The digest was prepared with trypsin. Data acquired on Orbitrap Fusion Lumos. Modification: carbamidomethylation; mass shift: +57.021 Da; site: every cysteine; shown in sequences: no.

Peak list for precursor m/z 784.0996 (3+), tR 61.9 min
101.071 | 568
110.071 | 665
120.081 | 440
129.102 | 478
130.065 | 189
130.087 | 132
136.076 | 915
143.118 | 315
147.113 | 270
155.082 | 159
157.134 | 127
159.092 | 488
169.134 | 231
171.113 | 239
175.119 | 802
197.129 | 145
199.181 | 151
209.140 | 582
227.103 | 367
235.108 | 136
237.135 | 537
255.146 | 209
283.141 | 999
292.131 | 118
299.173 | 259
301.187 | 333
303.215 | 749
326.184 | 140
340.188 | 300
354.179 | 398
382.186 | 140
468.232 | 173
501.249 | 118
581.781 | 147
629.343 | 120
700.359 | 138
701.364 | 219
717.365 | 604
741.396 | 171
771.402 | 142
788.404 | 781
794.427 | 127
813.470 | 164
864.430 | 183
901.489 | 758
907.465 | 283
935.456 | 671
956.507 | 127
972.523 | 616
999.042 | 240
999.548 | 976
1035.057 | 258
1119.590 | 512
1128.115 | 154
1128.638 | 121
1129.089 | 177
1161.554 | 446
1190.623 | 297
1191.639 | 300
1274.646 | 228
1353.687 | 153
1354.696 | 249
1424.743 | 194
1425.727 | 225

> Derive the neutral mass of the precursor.
The calculation (m/z − 1.00728) × 3 returns 2349.277 Da.

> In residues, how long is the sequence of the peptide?
21 residues long.

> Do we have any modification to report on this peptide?
No, none to report.

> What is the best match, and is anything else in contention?
HVYTKALLAYAFALAGNQDKR (90%)

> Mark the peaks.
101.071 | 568 Imm-Q
110.071 | 665 Imm-H
120.081 | 440 Imm-F
129.102 | 478 ?
130.065 | 189 ?
130.087 | 132 ?
136.076 | 915 Imm-Y
143.118 | 315 ?
147.113 | 270 ?
155.082 | 159 ?
157.134 | 127 ?
159.092 | 488 ?
169.134 | 231 ?
171.113 | 239 ?
175.119 | 802 y1
197.129 | 145 ?
199.181 | 151 ?
209.140 | 582 a2
227.103 | 367 ?
235.108 | 136 internal AY
237.135 | 537 b2
255.146 | 209 ?
283.141 | 999 ?
292.131 | 118 ?
299.173 | 259 ?
301.187 | 333 internal TKA
303.215 | 749 y2
326.184 | 140 ?
340.188 | 300 ?
354.179 | 398 ?
382.186 | 140 b3-H2O
468.232 | 173 ?
501.249 | 118 b4
581.781 | 147 ?
629.343 | 120 b5
700.359 | 138 ?
701.364 | 219 ?
717.365 | 604 y6
741.396 | 171 ?
771.402 | 142 ?
788.404 | 781 y7
794.427 | 127 ?
813.470 | 164 b7
864.430 | 183 ?
901.489 | 758 y8
907.465 | 283 ?
935.456 | 671 ?
956.507 | 127 ?
972.523 | 616 y9
999.042 | 240 ?
999.548 | 976 ?
1035.057 | 258 ?
1119.590 | 512 y10
1128.115 | 154 ?
1128.638 | 121 ?
1129.089 | 177 ?
1161.554 | 446 ?
1190.623 | 297 y11
1191.639 | 300 ?
1274.646 | 228 ?
1353.687 | 153 y12
1354.696 | 249 y12 M+1
1424.743 | 194 y13
1425.727 | 225 ?

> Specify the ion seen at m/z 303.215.
m/z 303.215: y2, the last 2 residues (KR), charge 1+.

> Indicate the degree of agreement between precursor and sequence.
Error +7.5 ppm vs. calculated m/z 784.0937.

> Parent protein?
Alpha-2-macroglobulin (LOC113922167, A0A6J2D0A8), residues 1144 to 1164.

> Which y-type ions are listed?
y1, y2, y6, y7, y8, y9, y10, y11, y12 and y13.